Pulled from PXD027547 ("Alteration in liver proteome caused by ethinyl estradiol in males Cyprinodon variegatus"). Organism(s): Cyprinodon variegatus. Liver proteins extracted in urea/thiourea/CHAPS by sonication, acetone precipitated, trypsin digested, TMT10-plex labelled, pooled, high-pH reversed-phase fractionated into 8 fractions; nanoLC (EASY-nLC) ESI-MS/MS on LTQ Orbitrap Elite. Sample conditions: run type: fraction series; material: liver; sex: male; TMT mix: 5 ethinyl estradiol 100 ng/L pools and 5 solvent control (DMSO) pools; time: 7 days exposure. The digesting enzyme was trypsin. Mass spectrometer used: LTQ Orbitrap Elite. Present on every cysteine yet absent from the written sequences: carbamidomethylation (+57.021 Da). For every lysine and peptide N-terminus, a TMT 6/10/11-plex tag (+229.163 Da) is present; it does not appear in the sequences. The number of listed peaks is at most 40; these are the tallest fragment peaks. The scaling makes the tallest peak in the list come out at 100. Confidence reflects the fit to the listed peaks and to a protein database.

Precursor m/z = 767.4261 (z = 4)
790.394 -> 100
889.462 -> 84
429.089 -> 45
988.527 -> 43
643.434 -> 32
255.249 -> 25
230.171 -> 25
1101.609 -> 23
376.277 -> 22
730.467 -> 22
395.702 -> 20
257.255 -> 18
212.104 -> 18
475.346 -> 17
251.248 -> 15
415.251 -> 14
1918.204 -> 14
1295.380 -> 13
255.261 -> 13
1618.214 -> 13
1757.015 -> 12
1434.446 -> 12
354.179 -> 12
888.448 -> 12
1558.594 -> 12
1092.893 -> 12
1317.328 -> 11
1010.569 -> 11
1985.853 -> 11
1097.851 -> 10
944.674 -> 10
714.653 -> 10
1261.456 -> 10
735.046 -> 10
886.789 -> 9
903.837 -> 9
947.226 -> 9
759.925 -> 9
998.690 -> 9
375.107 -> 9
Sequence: QGPYDVVLLPGGMPGAQNLAESPAVK - 90%
Calculated monoisotopic mass: 3065.6625 Da
Error: +4.2 ppm
Bonds covered: 9 of 25
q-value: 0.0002
Protein's organism: Cyprinodon variegatus
Observed mass: 3065.675 Da
Order taken from the database: Q1-G2, P3-D5, L9-E21, P23-A24
Peak annotations: 790.39 [b5]; 889.46 [b6]; 988.53 [b7]; 643.43 [y4]; 230.17 [cleaved tag]; 1101.61 [b8]; 376.28 [y1]; 730.47 [y5]; 212.10 [internal-PGG]; 475.35 [y2]; 415.25 [b2]; 354.18 [internal-PGAQ]